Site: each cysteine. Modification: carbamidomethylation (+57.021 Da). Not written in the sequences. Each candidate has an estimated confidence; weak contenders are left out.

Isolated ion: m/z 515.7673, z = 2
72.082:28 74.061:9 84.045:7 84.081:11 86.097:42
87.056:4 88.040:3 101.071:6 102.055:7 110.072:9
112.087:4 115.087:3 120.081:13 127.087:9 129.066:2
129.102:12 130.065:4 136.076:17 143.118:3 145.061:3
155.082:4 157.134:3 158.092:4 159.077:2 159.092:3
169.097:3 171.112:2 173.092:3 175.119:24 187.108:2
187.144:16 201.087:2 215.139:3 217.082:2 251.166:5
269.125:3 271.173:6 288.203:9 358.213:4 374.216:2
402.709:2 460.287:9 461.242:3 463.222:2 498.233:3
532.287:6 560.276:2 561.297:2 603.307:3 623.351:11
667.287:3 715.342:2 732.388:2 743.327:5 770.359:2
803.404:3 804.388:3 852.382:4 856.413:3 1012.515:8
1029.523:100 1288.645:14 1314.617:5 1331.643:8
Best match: unknown
Precursor neutral mass: 1029.520 Da

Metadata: The sample comes from Pseudomonas aeruginosa BWHPSA046. The sample: strain: PAO1; material: total cell lysate; extract: streptavidin enrichment of desthiobiotin-clicked proteins. Protease: trypsin. Acquired on Q Exactive Plus. Where isotope peaks gave a fragment's charge, it was converted to its singly charged m/z.